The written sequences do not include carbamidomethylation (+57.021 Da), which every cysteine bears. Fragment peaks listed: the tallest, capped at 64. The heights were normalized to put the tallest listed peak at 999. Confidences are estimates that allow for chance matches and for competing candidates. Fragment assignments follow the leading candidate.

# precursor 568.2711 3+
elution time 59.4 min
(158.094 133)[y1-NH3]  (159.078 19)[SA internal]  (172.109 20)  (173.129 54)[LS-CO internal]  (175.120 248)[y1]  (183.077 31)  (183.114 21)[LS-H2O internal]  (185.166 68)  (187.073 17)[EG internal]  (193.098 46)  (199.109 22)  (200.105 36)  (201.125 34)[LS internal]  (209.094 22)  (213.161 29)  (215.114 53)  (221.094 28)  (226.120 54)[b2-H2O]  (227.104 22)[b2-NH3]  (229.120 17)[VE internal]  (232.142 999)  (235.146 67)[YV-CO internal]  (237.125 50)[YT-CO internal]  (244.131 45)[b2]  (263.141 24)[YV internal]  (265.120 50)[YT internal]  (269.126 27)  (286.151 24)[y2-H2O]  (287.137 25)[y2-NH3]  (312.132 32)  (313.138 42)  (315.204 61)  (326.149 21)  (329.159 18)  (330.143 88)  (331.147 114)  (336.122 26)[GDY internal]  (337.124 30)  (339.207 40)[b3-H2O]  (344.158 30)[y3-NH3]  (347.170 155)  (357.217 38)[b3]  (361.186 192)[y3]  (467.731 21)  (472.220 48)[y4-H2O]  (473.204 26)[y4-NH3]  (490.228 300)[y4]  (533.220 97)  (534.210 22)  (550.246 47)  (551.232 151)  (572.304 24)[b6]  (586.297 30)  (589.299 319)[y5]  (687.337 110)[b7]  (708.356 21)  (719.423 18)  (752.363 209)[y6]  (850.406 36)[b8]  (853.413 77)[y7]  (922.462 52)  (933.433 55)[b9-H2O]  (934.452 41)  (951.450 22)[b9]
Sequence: DKLSAGDYTYVEGER
Reliability: firm
Alternative assignments: none close
Mods: none
Calculated monoisotopic mass: 1701.7846 Da
Error: +4.0 ppm
Intensity explained: 50%
Bond coverage: 10 of 14
Source protein: DJ-1/PfpI domain-containing protein (100422789, A0A8R2GA95)
Precursor neutral mass: 1701.791 Da
Residues whose order the peaks leave open: D1-K2, S4-G6, G13-E14

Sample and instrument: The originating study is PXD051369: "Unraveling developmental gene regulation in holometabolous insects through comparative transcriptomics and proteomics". The analysed material came from Bombyx mori. Sample conditions: material: whole animal; time: egg, freshly laid (white); stage: egg. The proteins underwent trypsin digestion. Fragmentation: HCD; instrument: Orbitrap Exploris 480.